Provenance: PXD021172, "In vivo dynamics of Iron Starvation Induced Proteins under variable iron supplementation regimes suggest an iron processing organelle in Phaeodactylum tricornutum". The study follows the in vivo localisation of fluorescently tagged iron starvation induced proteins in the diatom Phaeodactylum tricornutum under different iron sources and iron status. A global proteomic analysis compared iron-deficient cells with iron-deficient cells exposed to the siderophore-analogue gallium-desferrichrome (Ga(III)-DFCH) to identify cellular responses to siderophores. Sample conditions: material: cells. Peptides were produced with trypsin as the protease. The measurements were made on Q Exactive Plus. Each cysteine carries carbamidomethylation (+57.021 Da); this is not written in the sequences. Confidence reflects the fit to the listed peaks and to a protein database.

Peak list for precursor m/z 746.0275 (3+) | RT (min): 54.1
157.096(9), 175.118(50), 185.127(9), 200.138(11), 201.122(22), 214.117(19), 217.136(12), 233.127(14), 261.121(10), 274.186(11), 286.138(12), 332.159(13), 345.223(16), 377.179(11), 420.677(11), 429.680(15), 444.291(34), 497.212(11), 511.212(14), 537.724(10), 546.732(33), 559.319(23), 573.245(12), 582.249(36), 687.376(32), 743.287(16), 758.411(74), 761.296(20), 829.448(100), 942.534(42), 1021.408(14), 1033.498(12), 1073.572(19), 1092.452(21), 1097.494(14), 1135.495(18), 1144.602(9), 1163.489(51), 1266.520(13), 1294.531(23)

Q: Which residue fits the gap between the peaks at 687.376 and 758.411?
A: Gap of 71.035 observed, consistent with residue mass 71.037 for alanine (A).

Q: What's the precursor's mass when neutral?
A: 2235.061 Da, which is the difference m/z − 1.00728 multiplied by 3.

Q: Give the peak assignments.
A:
y8 829.448
y7 758.411
b11 1163.489
y1 175.118
y9 942.534
b11^2 582.249
y4 444.291
b10^2 546.732
y6 687.376
y5 559.319
b12 1294.531
b10 1092.452
b7 761.296
y10 1073.572
a11 1135.495
b7-H2O 743.287
y3 345.223
b8^2 429.680
b9^2 511.212
int. PY-CO 233.127
b9 1021.408
int. PYA 332.159
b11-H2O^2 573.245
int. DVA 286.138
y2 274.186
b8-H2O^2 420.677
b10-H2O^2 537.724
int. PY 261.121
int. LA 185.127
y11 1144.602

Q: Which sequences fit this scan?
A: ADRDESSPYAAMLAAQDVAVR
Conf.: firm
Close rivals: none in contention

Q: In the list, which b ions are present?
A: b7, b8, b9, b10, b11 and b12.